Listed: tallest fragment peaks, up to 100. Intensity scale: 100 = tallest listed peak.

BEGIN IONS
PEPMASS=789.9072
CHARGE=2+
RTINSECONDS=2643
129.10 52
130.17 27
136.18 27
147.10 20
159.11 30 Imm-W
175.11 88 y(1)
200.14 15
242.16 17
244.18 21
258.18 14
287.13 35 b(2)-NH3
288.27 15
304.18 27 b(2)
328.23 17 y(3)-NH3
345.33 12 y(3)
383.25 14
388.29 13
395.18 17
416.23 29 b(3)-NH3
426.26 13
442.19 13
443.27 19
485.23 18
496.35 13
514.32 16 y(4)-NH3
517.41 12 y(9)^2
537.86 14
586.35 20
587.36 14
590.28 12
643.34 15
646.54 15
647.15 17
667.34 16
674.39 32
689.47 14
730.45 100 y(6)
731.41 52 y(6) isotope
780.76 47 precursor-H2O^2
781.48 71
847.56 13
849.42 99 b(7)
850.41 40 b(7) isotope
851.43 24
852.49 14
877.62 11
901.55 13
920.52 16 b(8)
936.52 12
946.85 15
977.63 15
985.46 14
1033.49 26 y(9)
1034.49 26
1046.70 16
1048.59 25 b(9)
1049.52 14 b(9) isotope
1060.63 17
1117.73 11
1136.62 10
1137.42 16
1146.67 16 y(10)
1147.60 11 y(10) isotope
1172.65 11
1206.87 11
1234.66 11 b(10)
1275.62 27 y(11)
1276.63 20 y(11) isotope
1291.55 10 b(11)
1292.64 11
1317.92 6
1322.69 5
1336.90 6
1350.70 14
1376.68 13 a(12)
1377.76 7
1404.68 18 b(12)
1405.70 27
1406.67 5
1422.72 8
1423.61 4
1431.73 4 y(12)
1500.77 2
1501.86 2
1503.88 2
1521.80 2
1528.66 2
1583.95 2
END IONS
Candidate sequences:
1. FRELSTDAQWGIR [confident, 99%]
Modified residues: none
Calculated monoisotopic mass: 1577.7950 Da
Precursor mass error: +3.0 ppm
Organism: Homo sapiens
Residues whose order the peaks leave open: S5-D7

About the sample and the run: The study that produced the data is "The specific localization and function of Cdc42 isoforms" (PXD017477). Taxon: Homo sapiens. Experimental condition: strain: HEK; material: cell lysate; extract: GFP-Trap immunoprecipitation, on-bead trypsin/LysC digest; time: 2 days after transfection. Protease for the digest: trypsin. Run on Orbitrap Fusion, fragmented with HCD. The fragment scans are low resolution (about ±0.5 m/z).